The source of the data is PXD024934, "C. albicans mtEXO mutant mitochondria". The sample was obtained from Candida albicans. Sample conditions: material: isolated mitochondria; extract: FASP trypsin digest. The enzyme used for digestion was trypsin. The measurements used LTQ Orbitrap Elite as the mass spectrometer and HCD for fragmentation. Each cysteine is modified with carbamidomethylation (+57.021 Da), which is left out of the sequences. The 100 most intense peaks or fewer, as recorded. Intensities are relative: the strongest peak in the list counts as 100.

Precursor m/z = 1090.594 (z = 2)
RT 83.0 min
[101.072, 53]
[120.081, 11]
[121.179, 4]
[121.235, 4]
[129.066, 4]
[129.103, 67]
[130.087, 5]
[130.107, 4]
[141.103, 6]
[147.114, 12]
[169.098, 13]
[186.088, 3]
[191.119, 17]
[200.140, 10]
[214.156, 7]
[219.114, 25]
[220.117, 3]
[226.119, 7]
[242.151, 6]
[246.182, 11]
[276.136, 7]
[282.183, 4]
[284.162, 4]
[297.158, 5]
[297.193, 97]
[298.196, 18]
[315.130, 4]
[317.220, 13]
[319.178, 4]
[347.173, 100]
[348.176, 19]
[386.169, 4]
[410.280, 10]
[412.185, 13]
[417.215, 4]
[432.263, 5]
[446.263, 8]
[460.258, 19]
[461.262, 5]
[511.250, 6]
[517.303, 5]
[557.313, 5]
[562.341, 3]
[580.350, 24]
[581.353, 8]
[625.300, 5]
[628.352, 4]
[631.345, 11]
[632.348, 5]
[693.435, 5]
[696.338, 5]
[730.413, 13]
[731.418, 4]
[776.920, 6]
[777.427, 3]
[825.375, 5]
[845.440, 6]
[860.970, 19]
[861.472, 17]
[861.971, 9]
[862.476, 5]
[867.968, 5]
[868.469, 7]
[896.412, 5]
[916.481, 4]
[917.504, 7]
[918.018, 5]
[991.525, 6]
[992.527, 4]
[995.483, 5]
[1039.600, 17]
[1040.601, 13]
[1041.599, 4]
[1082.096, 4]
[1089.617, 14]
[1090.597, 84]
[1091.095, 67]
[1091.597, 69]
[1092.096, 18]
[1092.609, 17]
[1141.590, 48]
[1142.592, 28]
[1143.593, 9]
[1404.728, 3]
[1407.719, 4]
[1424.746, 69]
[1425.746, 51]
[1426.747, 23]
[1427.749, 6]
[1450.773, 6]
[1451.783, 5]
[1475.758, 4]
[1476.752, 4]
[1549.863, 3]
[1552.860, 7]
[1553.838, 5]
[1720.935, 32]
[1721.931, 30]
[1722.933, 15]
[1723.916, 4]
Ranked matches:
  AFQLPAKPSVPQADVNAEAVK (very high, 99%)
Mods: none; Molecular formula: C98H158N26O30; Calculated monoisotopic mass: 2179.1637 Da; Matched intensity: 91%; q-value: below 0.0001; From protein: F1F0 ATP synthase subunit h (ATP14, A0A1D8PHL7); Location: 51-71; Order not fixed by the main ion series: A1-F2, P8-V10, P11-Q12
Annotated peaks: 101.07 = Q immonium, 120.08 = F immonium, 129.10 = y1-H2O, 130.09 = y1-NH3, 130.11 = y1-H2O isotope, 141.10 = int PA-CO, 147.11 = y1, 169.10 = int PA, 186.09 = int NA, 191.12 = a2, 200.14 = int AK, 214.16 = int QL-CO, 219.11 = b2, 220.12 = b2 isotope, 226.12 = int PQ, 242.15 = int QL, 246.18 = y2, 276.14 = int FQ, 282.18 = int LPA, 284.16 = int PSV, 297.16 = int PQA, 297.19 = int PAK, 298.20 = int PAK isotope, 315.13 = int QAD, 317.22 = y3, 319.18 = a3, 347.17 = b3, 348.18 = b3 isotope, 386.17 = int NAEA, 410.28 = int LPAK, 412.19 = int PQAD, 432.26 = a4, 446.26 = y4, 460.26 = b4, 461.26 = b4 isotope, 517.30 = y5, 557.31 = b5, 580.35 = int PAKPSV, 581.35 = int PAKPSV isotope, 625.30 = int PQADVN, 628.35 = b6, 631.35 = y6, 632.35 = y6 isotope, 730.41 = y7, 731.42 = y7 isotope, 776.92 = y15^2, 777.43 = y15^2 isotope, 845.44 = y8, 860.97 = y17^2, 861.47 = y17^2 isotope, 861.97 = y17^2 2nd isotope, 862.48 = y17^2 3rd isotope, 867.97 = b17^2, 868.47 = b17^2 isotope, 916.48 = y9, 917.50 = y18^2, 1039.60 = b10, 1040.60 = b10 isotope, 1041.60 = b10 2nd isotope, 1090.60 = parent^2, 1091.10 = parent^2 isotope, 1091.60 = parent^2 2nd isotope, 1092.10 = parent^2 3rd isotope, 1141.59 = y11, 1142.59 = y11 isotope, 1143.59 = y11 2nd isotope, 1407.72 = y14-NH3, 1424.75 = y14, 1425.75 = y14 isotope, 1426.75 = y14 2nd isotope, 1427.75 = y14 3rd isotope, 1450.77 = b14, 1451.78 = b14 isotope, 1720.94 = y17, 1721.93 = y17 isotope, 1722.93 = y17 2nd isotope